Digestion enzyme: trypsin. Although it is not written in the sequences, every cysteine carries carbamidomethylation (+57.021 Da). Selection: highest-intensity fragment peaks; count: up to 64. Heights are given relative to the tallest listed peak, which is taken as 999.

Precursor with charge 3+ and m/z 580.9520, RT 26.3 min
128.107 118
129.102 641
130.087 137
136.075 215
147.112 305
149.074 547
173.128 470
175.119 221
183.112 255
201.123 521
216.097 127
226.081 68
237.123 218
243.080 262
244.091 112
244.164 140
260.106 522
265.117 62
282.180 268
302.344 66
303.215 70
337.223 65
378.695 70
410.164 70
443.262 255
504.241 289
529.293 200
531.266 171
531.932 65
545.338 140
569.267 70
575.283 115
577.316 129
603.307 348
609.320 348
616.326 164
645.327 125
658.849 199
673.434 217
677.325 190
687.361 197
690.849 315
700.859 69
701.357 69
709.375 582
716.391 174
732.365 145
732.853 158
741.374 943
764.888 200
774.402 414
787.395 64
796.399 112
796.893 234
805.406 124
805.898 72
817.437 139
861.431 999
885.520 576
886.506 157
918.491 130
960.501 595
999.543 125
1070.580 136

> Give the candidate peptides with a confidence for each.
MQTYM(ox)ANPDKIERK, 0.99

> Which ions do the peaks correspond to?
y(1)-H2O 129.102
y(1)-NH3 130.087
imm(Y) 136.075
y(1) 147.112
b(2)-NH3 243.080
b(2) 260.106
y(2) 303.215
y(5)^2+ 337.223
y(7)^2+ 443.262
y(4) 545.338
prec-NH3^3+ 575.283
y(10)-CH4SO^2+ 577.316
y(10)^2+ 609.320
y(11)-CH4SO^2+ 658.849
y(5) 673.434
y(11)^2+ 690.849
y(12)-CH4SO^2+ 709.375
y(12)-H2O^2+ 732.365
y(12)-NH3^2+ 732.853
y(12)^2+ 741.374
y(13)-H2O^2+ 796.399
y(13)-NH3^2+ 796.893
y(13)^2+ 805.406
y(7) 885.520
y(8) 999.543
y(9) 1070.580

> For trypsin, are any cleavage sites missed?
Missed cleavages: 2; C-terminal to K10 and R13.

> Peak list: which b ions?
b2.

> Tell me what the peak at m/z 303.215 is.
m/z 303.215 = y(2); the last 2 residues (RK), charge 1+.